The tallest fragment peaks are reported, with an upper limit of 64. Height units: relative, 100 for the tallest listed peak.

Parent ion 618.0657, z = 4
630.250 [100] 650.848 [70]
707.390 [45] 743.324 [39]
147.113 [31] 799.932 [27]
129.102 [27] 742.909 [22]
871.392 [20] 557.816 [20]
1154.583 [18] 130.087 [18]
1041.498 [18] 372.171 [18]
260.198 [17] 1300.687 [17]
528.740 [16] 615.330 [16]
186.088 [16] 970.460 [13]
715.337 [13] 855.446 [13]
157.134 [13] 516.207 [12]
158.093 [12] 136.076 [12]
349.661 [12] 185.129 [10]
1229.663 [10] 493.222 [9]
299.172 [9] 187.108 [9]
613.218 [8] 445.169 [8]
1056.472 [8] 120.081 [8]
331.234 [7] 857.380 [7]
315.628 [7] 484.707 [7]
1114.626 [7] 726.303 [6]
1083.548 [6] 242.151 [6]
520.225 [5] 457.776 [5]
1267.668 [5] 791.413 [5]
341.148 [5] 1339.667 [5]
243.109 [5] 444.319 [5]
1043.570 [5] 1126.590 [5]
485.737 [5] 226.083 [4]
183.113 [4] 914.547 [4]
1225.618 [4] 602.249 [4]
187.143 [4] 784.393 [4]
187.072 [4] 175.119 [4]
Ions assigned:
| m/z | ion |
|---|---|
| 147.113 | y1 +K |
| 260.198 | y2 +L |
| 331.234 | y3 +A |
| 444.319 | y4 +L |
| 914.547 | y8 |
| 457.776 | y8^2 |
| 1114.626 | y10 +AE |
| 557.816 | y10^2 |
| 1229.663 | y11 +D |
| 615.330 | y11^2 |
| 1300.687 | y12 +A |
| 650.848 | y12^2 |
| 707.390 | y13^2 +I |
| 742.909 | y14^2 +A |
| 799.932 | y15^2 +N |
| 130.087 | y1-NH3 |
| 791.413 | y15-NH3^2 |
| 855.446 | y16-NH3^2 |
| 129.102 | a1 |
| 157.134 | internal AI-CO |
| 158.093 | internal AN-CO |
| 185.129 | internal AI |
| 186.088 | internal AN |
| 187.072 | internal AD |
| 242.151 | internal LQ |
| 243.109 | internal QN |
| 299.172 | internal ANL |
Shortlist:
1. K(+27.99)QC(+57.02)ANLQNAIADAEQRGELALK (prob. 80%)
2. (+27.99)-KQC(+57.02)ANLQNAIADAEQRGELALK (prob. 10%)
These differ only in where the modification sits.
Source protein: Keratin, type II cytoskeletal 5 (KRT5, P13647)
Position in protein: 405-426
Protein's organism: Homo sapiens
Observed mass: 2468.234 Da

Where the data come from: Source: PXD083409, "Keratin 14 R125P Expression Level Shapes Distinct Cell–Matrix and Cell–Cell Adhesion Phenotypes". Derived from Homo sapiens. Sample details: material: integrin adhesion complexes from keratinocytes; time: 72 h culture; extract: DTBP-crosslinked integrin adhesion complex isolation, in-gel trypsin digestion. The digestion used trypsin. MS/MS acquired on Q Exactive HF.